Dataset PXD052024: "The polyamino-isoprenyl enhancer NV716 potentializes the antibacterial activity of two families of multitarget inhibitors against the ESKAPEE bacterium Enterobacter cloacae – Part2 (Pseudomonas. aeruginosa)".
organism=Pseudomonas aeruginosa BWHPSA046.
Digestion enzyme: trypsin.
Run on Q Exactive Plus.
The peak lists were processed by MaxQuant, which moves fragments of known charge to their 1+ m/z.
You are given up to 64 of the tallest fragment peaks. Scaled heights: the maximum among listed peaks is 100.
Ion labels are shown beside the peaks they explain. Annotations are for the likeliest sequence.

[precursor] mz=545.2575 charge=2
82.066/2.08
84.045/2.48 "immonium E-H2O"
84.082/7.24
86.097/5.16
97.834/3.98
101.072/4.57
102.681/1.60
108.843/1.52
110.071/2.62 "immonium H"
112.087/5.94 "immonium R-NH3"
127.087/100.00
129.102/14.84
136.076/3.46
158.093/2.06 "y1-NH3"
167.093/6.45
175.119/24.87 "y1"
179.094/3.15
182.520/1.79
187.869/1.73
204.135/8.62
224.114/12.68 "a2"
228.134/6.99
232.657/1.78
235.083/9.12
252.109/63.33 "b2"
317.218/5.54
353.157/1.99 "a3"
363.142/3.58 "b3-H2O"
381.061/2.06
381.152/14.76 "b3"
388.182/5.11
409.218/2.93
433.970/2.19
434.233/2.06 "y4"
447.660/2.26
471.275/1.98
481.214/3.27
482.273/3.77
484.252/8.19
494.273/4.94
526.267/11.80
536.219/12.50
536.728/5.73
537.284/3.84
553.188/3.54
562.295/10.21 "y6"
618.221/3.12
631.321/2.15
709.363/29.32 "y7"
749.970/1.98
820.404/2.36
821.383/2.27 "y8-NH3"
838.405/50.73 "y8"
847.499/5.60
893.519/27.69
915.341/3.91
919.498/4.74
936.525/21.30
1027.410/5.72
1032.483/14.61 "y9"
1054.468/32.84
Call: GH(cam)EFGATTGR
Confidence: medium, 80%
Alternative assignments: (cam)-GHEFGATTGR [very low, 5%]
These differ only in where the modification sits.
Protein match: Adenylosuccinate synthetase (purA, Q9HUM6)
Protein positions: 295-304